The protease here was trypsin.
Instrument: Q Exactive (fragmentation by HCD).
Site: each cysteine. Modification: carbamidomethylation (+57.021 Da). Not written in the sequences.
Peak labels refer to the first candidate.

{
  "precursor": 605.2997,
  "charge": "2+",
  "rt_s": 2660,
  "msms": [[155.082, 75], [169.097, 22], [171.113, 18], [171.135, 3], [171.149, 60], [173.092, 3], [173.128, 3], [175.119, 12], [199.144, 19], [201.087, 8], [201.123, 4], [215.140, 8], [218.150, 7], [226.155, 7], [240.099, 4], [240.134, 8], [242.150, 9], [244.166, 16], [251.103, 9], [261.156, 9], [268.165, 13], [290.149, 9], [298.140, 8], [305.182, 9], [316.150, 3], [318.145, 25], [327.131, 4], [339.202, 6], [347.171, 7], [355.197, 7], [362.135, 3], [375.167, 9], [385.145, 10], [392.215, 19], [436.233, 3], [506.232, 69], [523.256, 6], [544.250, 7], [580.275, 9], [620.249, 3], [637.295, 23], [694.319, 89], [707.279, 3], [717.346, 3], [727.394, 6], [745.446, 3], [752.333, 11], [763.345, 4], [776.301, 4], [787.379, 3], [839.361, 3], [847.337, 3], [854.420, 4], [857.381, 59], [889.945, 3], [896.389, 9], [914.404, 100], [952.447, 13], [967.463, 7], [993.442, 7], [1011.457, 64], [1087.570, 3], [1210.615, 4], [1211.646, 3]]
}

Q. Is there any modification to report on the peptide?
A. No modifications to list.

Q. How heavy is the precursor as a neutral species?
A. Neutral mass: 1208.585 Da; formula: (m/z − 1.00728) × 2.

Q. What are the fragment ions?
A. 218.150 -> y2 +AK; 305.182 -> y3 +S; 392.215 -> y4 +S; 523.256 -> y5 +M; 580.275 -> y6 +G; 637.295 -> y7 +G; 694.319 -> y8 +G; 857.381 -> y9 +Y; 914.404 -> y10 +G; 1011.457 -> y11 +P; 506.232 -> y11++; 199.144 -> b2 +VV; 201.123 -> y2-NH3; 896.389 -> y10-H2O; 993.442 -> y11-H2O; 171.149 -> a2; 155.082 -> internal PG; 318.145 -> internal PGY; 375.167 -> internal PGYG

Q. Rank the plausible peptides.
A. VVPGYGGGMSSAK, 0.99